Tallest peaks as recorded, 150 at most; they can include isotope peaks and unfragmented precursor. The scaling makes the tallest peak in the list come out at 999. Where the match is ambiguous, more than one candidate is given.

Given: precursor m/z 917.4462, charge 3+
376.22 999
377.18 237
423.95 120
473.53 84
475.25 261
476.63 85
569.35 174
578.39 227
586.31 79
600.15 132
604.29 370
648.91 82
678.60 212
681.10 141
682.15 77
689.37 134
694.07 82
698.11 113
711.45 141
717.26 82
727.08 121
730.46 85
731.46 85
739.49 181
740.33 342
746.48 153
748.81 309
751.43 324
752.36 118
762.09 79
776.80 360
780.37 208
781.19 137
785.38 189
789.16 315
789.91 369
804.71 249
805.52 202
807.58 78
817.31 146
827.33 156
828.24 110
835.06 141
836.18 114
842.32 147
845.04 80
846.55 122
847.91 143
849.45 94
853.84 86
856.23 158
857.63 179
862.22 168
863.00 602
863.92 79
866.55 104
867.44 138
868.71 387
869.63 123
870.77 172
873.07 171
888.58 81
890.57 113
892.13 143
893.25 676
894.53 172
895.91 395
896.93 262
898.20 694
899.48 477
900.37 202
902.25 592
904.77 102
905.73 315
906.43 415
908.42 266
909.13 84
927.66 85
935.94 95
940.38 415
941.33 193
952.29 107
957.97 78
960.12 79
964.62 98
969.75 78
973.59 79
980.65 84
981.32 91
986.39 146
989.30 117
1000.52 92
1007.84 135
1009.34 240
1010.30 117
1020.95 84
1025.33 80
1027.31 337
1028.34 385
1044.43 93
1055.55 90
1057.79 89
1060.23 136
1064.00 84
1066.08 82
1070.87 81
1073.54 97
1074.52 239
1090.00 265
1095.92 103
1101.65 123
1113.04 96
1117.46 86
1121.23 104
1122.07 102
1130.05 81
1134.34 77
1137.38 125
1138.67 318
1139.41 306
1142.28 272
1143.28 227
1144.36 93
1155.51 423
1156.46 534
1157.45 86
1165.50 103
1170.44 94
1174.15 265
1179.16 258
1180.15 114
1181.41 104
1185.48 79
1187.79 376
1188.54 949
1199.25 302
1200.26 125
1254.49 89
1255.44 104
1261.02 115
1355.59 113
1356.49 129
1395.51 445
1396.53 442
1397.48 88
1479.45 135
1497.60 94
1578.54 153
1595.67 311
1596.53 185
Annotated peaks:
376.22 y1+
475.25 y2+
604.29 y3+
751.43 y4+
1155.51 y7+
1254.49 y8+
1355.59 y9+
776.80 y11++
906.43 y14++
827.33 b5+
940.38 b6+
648.91 b10++
1395.51 b11+
748.81 b12++
1595.67 b13+
1000.52 b16++
1138.67 b18++
1187.79 b19++
586.31 y3-H2O+
842.32 b6-H3PO4+
1044.43 b8-H3PO4+
1181.41 b9-H2O+
1025.33 b17-H3PO4++
1139.41 b19-H3PO4++
1009.34 b7-H2O+ or y6-H2O+
1027.31 b7+ or y6+
377.18 y1+ isotope
752.36 y4+ isotope
941.33 b6+ isotope
1396.53 b11+ isotope
1596.53 b13+ isotope
Peptide: [+229.1629]-SLDS[+79.9663]DLSDGPVTVQEFM[+15.9949]EVK[+229.1629] [80%] / [+229.1629]-S[+79.9663]LDSDLSDGPVTVQEFM[+15.9949]EVK[+229.1629] [20%]
Too few site-determining ions to place the modification firmly.
From protein: ARF GTPase-activating protein GIT2 (GIT2, Q14161); Species: Homo sapiens; Neutral mass: 2749.317 Da

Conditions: Organism(s): Homo sapiens. The data come from Orbitrap Fusion. Fragments were measured at unit resolution, so match them within 0.5 m/z.